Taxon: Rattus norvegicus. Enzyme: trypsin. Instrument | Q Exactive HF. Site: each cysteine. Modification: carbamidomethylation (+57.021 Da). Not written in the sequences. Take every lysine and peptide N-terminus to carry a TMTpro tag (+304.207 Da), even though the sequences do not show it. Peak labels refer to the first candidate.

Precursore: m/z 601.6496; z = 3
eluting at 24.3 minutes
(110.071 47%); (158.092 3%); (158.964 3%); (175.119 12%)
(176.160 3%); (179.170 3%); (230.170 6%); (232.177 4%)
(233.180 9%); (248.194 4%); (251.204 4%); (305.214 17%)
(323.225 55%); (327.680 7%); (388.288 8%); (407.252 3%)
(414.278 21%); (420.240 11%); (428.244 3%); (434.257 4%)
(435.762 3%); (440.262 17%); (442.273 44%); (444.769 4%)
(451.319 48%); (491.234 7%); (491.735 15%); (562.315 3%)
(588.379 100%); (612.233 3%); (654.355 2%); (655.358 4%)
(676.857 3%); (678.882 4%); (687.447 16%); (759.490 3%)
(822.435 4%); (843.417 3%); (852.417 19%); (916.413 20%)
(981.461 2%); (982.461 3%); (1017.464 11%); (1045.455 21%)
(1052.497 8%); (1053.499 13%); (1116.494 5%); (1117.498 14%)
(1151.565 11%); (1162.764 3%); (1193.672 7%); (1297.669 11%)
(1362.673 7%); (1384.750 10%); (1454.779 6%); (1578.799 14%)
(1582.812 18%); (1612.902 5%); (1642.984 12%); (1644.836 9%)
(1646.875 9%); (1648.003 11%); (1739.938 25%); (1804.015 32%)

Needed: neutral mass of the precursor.
1801.927 Da, where the mass equals 3 times (m/z − 1.00728).

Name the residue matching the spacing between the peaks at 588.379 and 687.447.
The residue matching the gap of 99.068 is valine (V), residue mass 99.068.

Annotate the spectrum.
y1 +K = 451.319, y2 +H = 588.379, y3 +V = 687.447, b1 +H = 442.273, b3 +PD = 654.355, b3++ = 327.680, b5 +M[Oxidation]D = 916.413, b6 +E = 1045.455, b7 +A = 1116.494, y9-CH4SO = 1297.669, b5-CH4SO = 852.417, b6-CH4SO = 981.461, b7-CH4SO = 1052.497, b8-CH4SO = 1151.565, a1 = 414.278, a6 = 1017.464, H immonium = 110.071, cleaved tag = 305.214, b6-CH4SO M+1 = 982.461

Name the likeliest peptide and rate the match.
HPDM[Oxidation]DEAVHK
Posterior probability: 0.99

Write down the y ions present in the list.
y1, y2 and y3.